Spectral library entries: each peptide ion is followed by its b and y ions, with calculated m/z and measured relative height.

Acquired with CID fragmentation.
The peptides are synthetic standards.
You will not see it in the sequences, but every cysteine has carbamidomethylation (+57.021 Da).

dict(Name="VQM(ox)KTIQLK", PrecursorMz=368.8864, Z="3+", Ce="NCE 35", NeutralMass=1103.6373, m_z=[130.602,147.113,194.631,228.134,251.173,252.136,260.197,301.697,302.660,359.202,375.170,388.255,423.231,439.262,479.773,501.340,503.265,602.387,604.312], RelativeIntensity=[3,4,3,20,4,4,4,8,4,4,4,16,3,100,3,22,58,9,3], label=["y2 2+","y1","y3 2+","b2","y4 2+","b4 2+","y2","y5 2+","b5 2+","b6 2+","b3","y3","b7 2+","y7 2+","b8 2+","y4","b4","y5","b5"])

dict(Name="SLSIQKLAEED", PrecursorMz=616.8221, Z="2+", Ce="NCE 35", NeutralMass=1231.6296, m_z=[201.123,263.087,288.155,329.200,352.677,392.130,401.239,416.706,463.167,473.248,485.782,516.764,529.298,550.303,573.306,576.251,657.393,704.346,770.477,832.405,841.514,945.489,970.557,1032.521,1099.599], RelativeIntensity=[16,17,10,3,3,25,8,5,21,5,13,25,18,71,3,20,13,45,45,66,100,20,78,72,3], label=["b2","y2","b3","b6 2+","y6 2+","y3","b4","y7 2+","y4","y8 2+","b9 2+","y9 2+","b5","b10 2+","y10 2+","y5","b6","y6","b7","y7","b8","y8","b9","y9","b10"])

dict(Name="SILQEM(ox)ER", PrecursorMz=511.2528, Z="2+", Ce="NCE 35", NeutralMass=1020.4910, m_z=[175.119,201.123,304.162,314.207,354.653,411.195,442.266,451.197,467.737,571.309,580.240,708.298,718.344,821.382,847.387], RelativeIntensity=[1,16,5,10,2,100,5,8,1,4,20,34,3,48,3], label=["y1","b2","y2","b3","y5 2+","y6 2+","b4","y3","y7 2+","b5","y4","y5","b6","y6","b7"])

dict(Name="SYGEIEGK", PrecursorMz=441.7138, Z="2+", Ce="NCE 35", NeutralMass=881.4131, m_z=[204.134,223.634,251.103,308.124,333.177,398.198,550.251,575.304,632.325,679.293,736.315], RelativeIntensity=[4,61,25,2,3,3,1,3,100,2,2], label=["y2","y4 2+","b2","b3","y3","y7 2+","b5","y5","y6","b6","b7"])

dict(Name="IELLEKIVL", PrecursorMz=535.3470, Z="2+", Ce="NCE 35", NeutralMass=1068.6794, m_z=[231.170,243.134,344.254,356.218,414.284,420.265,469.302,472.349,478.805,598.345,601.392,714.476,726.440,827.560,839.524,938.592,956.603], RelativeIntensity=[24,47,5,24,7,10,100,11,25,17,32,31,10,92,77,85,4], label=["y2","b2","y3","b3","y7 2+","b7 2+","b4","y4","y8 2+","b5","y5","y6","b6","y7","b7","b8","y8"])

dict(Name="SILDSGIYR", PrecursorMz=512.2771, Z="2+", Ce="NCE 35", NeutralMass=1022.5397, m_z=[175.119,201.123,314.207,338.182,412.219,429.234,451.266,468.761,508.288,573.288,595.320,686.372,710.347,823.431,849.435], RelativeIntensity=[2,28,9,9,13,7,3,1,4,2,14,4,31,100,2], label=["y1","b2","b3","y2","y7 2+","b4","y3","y8 2+","y4","b6","y5","b7","y6","y7","b8"])

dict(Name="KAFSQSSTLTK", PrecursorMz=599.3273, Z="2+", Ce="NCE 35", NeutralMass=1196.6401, m_z=[200.139,248.160,347.208,361.245,426.227,434.240,462.292,499.761,526.275,535.280,549.324,562.298,636.356,649.330,736.362,764.415,837.410,851.447,950.494,998.515,1051.542,1069.552], RelativeIntensity=[7,21,8,7,1,6,9,3,13,1,14,6,35,5,4,18,11,61,34,92,32,100], label=["b2","y2","b3","y3","y8 2+","b4","y4","y9 2+","b10 2+","y10 2+","y5","b5","y6","b6","b7","y7","b8","y8","b9","y9","b10","y10"])

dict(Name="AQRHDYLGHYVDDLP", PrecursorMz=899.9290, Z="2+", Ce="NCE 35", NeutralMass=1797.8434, m_z=[539.763,608.290,621.294,670.828,728.342,771.353,785.855,800.381,842.397,858.399,864.410,884.437,941.459,1078.518,1191.568,1241.581,1340.649], RelativeIntensity=[3,7,5,10,18,4,76,4,100,3,2,5,3,6,3,2,1], label=["b9 2+","b5","b10 2+","b11 2+","b12 2+","b6","b13 2+","y13 2+","b14 2+","y7","y14 2+","b7","b8","b9","y10","b10","b11"])

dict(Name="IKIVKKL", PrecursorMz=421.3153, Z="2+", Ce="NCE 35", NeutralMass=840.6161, m_z=[132.102,242.186,260.197,355.270,364.773,388.292,454.339,487.360,582.434,600.444,710.529,728.539], RelativeIntensity=[2,24,14,43,56,10,4,21,8,100,14,14], label=["y1","b2","y2","b3","y6 2+","y3","b4","y4","b5","y5","b6","y6"])

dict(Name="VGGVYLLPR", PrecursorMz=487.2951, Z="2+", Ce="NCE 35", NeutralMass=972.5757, m_z=[157.097,175.119,214.119,272.172,313.187,331.205,385.256,409.250,476.250,498.340,589.334,661.403,702.419,760.472,817.493,874.515], RelativeIntensity=[4,5,18,29,31,4,36,3,17,38,21,100,18,3,10,7], label=["b2","y1","b3","y2","b4","y5 2+","y3","y7 2+","b5","y4","b6","y5","b7","y6","y7","y8"])